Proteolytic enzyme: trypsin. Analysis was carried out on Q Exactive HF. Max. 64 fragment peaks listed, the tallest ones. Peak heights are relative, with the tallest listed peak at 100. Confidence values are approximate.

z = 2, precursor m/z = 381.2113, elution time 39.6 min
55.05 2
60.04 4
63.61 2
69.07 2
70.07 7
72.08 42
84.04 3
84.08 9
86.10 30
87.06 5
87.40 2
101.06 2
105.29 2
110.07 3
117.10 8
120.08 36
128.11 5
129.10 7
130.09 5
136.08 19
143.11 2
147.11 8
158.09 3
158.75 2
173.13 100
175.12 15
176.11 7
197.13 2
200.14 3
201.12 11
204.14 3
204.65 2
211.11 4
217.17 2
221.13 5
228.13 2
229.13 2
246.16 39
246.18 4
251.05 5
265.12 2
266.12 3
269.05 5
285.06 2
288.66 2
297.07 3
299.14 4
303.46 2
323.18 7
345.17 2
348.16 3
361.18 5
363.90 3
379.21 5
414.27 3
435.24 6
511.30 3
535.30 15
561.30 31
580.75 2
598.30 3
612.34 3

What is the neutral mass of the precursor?
Using (m/z − 1.00728) × 2, the mass is 760.408 Da.

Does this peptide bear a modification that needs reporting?
No modifications to list.

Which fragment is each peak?
y1 = 175.12, y2 = 246.16, y3 = 361.18, y5 = 561.30, b2 = 201.12, y1-NH3 = 158.09, y2-NH3 = 229.13, a1 = 60.04, a2 = 173.13, immonium L/I = 86.10

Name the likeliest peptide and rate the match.
1) SISIDAR 90%

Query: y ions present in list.
y1, y2, y3 and y5.

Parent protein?
Phosphorylated protein phosphatase (BATR1942_05675, A0ABN3Z7X7), residues 176 to 182.

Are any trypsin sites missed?
No missed sites.

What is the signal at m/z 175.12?
Ion y1 is the peak at m/z 175.12: the last residue (R), charge 1+.